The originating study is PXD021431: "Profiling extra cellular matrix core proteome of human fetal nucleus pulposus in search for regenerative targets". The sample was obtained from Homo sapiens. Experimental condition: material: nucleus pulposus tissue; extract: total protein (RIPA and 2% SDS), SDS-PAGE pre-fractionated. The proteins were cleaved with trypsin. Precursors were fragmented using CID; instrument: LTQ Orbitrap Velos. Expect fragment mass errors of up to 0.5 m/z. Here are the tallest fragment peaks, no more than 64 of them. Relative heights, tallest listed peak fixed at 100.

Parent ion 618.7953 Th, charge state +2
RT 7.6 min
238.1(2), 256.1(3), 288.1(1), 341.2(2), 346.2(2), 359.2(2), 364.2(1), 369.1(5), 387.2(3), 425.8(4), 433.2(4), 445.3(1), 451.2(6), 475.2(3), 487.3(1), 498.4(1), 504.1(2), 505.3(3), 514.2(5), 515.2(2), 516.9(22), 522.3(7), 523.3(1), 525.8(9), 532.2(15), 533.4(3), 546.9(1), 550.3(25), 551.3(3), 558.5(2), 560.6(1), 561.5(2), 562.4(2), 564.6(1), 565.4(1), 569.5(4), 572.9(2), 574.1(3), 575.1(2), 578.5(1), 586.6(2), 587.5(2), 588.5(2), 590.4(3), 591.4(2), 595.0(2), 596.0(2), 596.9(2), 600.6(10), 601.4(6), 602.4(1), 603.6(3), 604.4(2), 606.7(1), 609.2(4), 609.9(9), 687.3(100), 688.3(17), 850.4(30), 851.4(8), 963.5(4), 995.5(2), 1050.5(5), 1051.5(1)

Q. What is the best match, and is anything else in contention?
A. VSSLYPDGEGGR (0.99)

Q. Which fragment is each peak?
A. 687.3 -> y7; 850.4 -> y8; 550.3 -> b5; 516.9 -> y10-H2O(2+); 688.3 -> y7+i; 532.2 -> b5-H2O; 609.9 -> p-H2O(2+); 525.8 -> y10(2+); 851.4 -> y8+i; 522.3 -> a5; 1050.5 -> y10; 369.1 -> b4-H2O; 425.8 -> y8(2+); 569.5 -> y11(2+); 963.5 -> y9; 551.3 -> b5+i; 475.2 -> y5; 533.4 -> b5-H2O+i; 256.1 -> b3-H2O; 590.4 -> y6; 387.2 -> b4; 1051.5 -> y10+i

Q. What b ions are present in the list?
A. b4 and b5.

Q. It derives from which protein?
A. Collagen alpha-1(XII) chain (COL12A1, Q99715), residues 1823 to 1834.